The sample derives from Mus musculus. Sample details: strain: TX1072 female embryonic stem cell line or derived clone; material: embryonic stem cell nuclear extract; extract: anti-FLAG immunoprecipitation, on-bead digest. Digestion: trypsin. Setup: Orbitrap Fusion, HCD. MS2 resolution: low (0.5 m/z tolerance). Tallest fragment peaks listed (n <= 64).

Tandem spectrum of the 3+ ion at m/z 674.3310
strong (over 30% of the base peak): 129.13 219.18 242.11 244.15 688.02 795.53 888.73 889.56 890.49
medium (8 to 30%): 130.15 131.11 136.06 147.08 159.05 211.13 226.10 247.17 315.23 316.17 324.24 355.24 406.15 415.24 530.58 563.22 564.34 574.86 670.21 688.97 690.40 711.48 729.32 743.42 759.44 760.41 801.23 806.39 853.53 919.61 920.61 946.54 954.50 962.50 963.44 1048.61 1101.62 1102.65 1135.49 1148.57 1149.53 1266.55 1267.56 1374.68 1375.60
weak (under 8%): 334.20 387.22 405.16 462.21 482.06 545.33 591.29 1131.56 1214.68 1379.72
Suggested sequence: LQLYEPEWSDDMAKAPK (99%)
Theoretical neutral mass: 2019.9612 Da
Mass error: +4.9 ppm
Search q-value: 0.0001
Protein match: Neuron navigator 1 (Nav1, Q8CH77)
Location: 107-123
Taxon: Mus musculus
Observed mass: 2019.971 Da
Residues the ladder does not order: Y4-E5, P6-E7, S9-K14
Peak labels: 129.13 = y1-18; 136.06 = Imm-Y; 147.08 = y1; 159.05 = Imm-W; 226.10 = y2-18; 242.11 = b2; 244.15 = y2; 315.23 = y3; 355.24 = b3; 482.06 = y9^2; 530.58 = b8^2; 574.86 = y10^2; 688.02 = y12^2; 743.42 = y7-17 or y13-18^2; 954.50 = y16^2; 962.50 = y9; 963.44 = y9 isotope; 1131.56 = y10-17; 1148.57 = y10; 1149.53 = y10 isotope; 1374.68 = y12; 1375.60 = y12 isotope